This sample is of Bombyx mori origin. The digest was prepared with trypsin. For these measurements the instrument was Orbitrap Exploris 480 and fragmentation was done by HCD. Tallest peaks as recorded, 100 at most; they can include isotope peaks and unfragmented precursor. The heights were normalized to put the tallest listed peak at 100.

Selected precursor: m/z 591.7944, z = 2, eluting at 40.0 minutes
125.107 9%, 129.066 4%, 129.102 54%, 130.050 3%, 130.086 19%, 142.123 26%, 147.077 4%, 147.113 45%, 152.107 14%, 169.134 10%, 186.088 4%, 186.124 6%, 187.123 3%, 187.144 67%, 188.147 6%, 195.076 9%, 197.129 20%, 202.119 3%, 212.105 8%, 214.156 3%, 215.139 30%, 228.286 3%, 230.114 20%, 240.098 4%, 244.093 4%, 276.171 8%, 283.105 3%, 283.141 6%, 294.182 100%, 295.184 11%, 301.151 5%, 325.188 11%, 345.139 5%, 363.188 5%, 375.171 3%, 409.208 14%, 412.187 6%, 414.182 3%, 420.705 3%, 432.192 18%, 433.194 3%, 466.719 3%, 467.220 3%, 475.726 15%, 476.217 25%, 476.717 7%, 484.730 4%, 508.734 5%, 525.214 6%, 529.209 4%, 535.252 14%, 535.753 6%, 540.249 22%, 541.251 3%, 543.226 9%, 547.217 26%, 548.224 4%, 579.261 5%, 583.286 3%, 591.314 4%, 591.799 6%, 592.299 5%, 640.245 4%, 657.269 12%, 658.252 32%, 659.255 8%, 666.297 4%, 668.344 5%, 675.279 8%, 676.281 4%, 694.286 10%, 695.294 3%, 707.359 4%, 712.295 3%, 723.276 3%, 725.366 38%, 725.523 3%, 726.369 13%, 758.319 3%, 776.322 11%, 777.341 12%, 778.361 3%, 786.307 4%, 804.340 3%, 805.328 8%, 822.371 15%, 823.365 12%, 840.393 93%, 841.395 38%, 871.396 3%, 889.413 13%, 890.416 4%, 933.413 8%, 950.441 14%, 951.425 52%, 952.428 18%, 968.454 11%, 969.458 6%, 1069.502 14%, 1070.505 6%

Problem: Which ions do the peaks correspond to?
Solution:
y1 +K: 147.11
y2 +F: 294.18
y3 +D: 409.21
y4 +M: 540.25
y5 +K: 668.34
y6 +G: 725.37
y6^2: 363.19
y7 +N(+0.98): 840.39
y7^2: 420.71
y8 +Q: 968.45
y8^2: 484.73
y9 +T: 1069.50
y9^2: 535.25
b2 +LT: 215.14
b8: 889.41
y1-H2O: 129.10
y1-NH3: 130.09
y2-H2O: 276.17
y6-H2O: 707.36
y7-NH3^2: 412.19
y8-H2O: 950.44
y8-NH3: 951.43
y8-H2O^2: 475.73
y8-NH3^2: 476.22
b2-H2O: 197.13
b3-H2O: 325.19
b8-H2O: 871.40
a2: 187.14
prec-NH3^2: 583.29
prec^2: 591.80
GK internal: 186.12
TQ-CO internal: 202.12
TQ-H2O internal: 212.11
TQ internal: 230.11
QN(+0.98) internal: 244.09
N(+0.98)GK internal: 301.15
TQN(+0.98) internal: 345.14
KMD internal: 375.17
N(+0.98)GKM internal: 432.19
a2 13C: 188.15
y2 13C: 295.18
N(+0.98)GKM internal 13C: 433.19
y8-NH3^2 13C: 476.72
y9^2 13C: 535.75
y4 13C: 541.25
prec^2 13C: 592.30
y6 13C: 726.37
y7 13C: 841.40
b8 13C: 890.42
y8-NH3 13C: 952.43
y8 13C: 969.46
y9 13C: 1070.51

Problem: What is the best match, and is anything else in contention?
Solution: LTQN(+0.98)GKMDFK
Probability: 99%

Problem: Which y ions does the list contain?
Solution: y1, y2, y3, y4, y5, y6, y7, y8 and y9.

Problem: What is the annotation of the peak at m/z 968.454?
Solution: Identity of m/z 968.454: y8 - the last 8 residues (QNGKMDFK), charge 1+.

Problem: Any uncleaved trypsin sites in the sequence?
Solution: 1 missed, following K6.

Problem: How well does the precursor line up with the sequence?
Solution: We calculate m/z 591.7948, so the error is -0.7 ppm.